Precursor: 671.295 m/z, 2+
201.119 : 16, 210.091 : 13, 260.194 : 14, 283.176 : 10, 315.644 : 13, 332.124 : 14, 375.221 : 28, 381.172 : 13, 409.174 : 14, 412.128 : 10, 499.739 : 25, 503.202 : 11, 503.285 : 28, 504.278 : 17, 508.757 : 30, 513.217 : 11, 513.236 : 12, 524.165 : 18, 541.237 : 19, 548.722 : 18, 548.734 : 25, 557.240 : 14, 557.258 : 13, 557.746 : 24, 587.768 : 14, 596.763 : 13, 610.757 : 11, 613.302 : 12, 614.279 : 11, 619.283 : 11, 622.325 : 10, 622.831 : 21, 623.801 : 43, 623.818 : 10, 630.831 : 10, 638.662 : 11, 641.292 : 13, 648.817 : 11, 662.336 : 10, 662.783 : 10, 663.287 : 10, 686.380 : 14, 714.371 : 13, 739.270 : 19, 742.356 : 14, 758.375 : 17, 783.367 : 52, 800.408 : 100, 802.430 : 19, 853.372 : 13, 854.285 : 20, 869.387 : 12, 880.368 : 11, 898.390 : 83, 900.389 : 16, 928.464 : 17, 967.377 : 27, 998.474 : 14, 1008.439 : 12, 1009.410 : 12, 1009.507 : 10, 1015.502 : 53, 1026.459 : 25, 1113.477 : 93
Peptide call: DISQDS(+79.97)LQDIK (high, 99%)
Molecular formula: C52H89N14O25P
Theoretical neutral mass: 1340.5861 Da
Species: Homo sapiens
Measured neutral mass: 1340.575 Da
Stretches of unproven order: D1-I2, S6-L7, I10-K11
Annotation: y7-H3PO4 at 800.41, y9 at 1113.48, y7 at 898.39, y9-H3PO4 at 1015.50, y6 at 783.37, y3 at 375.22, y4 at 503.29, b8 at 967.38, y9-NH3++ at 548.73, y8 at 1026.46, y8-H3PO4 at 928.46, a2 at 201.12, y2 at 260.19, y9++ at 557.24, y8-NH3 at 1009.41, y8-H2O at 1008.44, b8-H3PO4 at 869.39, y7-H2O at 880.37, precursor-NH3++ iso1 at 663.29, precursor-NH3++ at 662.78

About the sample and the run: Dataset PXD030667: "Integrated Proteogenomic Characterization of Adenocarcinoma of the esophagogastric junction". The sample was prepared from Homo sapiens. Protease for the digest: trypsin. The experiment used autoflex as its mass spectrometer.